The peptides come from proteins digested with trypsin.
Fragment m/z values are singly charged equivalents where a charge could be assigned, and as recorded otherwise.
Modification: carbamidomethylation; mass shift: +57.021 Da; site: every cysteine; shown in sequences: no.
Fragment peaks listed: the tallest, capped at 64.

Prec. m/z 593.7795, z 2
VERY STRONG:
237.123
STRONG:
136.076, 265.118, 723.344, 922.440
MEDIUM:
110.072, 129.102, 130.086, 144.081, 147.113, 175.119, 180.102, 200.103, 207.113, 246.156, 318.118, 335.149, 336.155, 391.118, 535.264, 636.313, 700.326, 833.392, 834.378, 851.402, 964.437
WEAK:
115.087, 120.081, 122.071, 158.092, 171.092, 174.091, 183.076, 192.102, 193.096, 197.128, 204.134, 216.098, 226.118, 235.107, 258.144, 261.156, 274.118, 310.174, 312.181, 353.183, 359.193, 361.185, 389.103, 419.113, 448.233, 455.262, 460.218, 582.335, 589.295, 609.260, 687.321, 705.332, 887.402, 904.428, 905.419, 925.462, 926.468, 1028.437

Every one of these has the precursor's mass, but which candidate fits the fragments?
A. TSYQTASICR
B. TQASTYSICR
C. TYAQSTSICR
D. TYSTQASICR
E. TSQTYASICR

Choice C (TYAQSTSICR).

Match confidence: very strong
Ion assignments:
| m/z | ion |
|---|---|
| 136.076 | imm Y |
| 158.092 | y1-NH3+ |
| 175.119 | y1+ |
| 200.103 | internal AQ |
| 207.113 | internal YA-CO |
| 216.098 | internal QS |
| 235.107 | internal YA |
| 237.123 | a2+ |
| 265.118 | b2+ |
| 335.149 | y2+ |
| 336.155 | b3+ |
| 448.233 | y3+ |
| 535.264 | y4+ |
| 636.313 | y5+ |
| 705.332 | y6-H2O+ |
| 723.344 | y6+ |
| 833.392 | y7-H2O+ |
| 834.378 | y7-NH3+ |
| 851.402 | y7+ |
| 904.428 | y8-H2O+ |
| 905.419 | y8-NH3+ |
| 922.440 | y8+ |